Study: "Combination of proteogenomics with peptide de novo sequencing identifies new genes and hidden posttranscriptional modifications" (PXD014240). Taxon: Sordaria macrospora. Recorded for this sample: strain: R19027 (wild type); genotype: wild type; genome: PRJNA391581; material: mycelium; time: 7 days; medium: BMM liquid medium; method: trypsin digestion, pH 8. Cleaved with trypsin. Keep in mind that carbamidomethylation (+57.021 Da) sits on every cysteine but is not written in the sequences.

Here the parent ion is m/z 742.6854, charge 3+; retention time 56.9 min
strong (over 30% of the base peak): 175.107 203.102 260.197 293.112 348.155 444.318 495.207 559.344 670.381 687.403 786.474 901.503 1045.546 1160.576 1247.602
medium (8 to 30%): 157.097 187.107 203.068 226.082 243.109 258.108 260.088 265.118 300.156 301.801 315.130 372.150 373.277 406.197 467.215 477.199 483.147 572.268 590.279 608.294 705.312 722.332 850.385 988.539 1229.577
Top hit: TTYELNQESDGSDVQDALLK, very high, 99%
Mods: none
Error: +0.4 ppm
Organism: Sordaria macrospora
Residues the ladder does not order: Y3-E4, L19-K20
Ion assignments: y2 (260.197), y3 (373.277), y4 (444.318), y5 (559.344), y6 (687.403), y7 (786.474), y8 (901.503), y9 (988.539), y10 (1045.546), y11 (1160.576), y12 (1247.602), b2 (203.102), b4 (495.207), b5 (608.294), b6 (722.332), b7 (850.385), y6-NH3 (670.381), y12-H2O (1229.577), b3-H2O (348.155), b4-H2O (477.199), b5-H2O (590.279), b6-NH3 (705.312), a2 (175.107), a4 (467.215), int SD (203.068), int NQ (243.109), int QE (258.108), int SDG (260.088), int TY (265.118), int YE (293.112), int DAL (300.156), int QDA (315.130), int NQE (372.150), int YEL (406.197)